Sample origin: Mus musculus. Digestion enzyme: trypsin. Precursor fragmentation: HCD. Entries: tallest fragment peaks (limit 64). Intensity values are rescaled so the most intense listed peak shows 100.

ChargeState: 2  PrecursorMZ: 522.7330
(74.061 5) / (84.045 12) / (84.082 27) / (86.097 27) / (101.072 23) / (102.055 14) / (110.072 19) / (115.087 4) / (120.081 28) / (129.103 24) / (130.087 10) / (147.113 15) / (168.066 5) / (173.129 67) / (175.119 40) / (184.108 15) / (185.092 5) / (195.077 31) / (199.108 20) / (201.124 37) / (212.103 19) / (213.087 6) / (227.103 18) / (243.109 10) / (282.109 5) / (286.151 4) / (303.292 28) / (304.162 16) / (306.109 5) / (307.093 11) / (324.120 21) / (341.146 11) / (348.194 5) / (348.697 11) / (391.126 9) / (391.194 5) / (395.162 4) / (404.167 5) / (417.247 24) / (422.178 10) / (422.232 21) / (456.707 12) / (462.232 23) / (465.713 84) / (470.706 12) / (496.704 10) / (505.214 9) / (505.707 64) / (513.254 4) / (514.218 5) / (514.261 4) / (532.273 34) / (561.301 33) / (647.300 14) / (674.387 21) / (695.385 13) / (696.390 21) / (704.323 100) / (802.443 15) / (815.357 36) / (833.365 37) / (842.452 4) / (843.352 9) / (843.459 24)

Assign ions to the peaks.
{"84.045": "imm E-H2O", "86.097": "imm L/I", "102.055": "imm E", "175.119": "y1", "184.108": "a2", "195.077": "b2-NH3", "199.108": "int(PE-CO)", "212.103": "b2", "227.103": "int(PE)", "286.151": "y2-H2O", "304.162": "y2", "324.120": "b3-NH3", "341.146": "b3", "417.247": "y3", "456.707": "y8-H2O++", "465.713": "y8++", "514.218": "prec-NH3++", "514.261": "y4-H2O", "532.273": "y4", "647.300": "y5", "704.323": "y6", "815.357": "y7-H2O", "833.365": "y7"}

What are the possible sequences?
1. NPEGDDLER - 0.99
Apparently also in the isolation window: GGQQLVASER (2+, m/z 522.78): b3 243.109, y3 391.194, y4 462.232, y5 561.301, y6 674.387, y7 802.443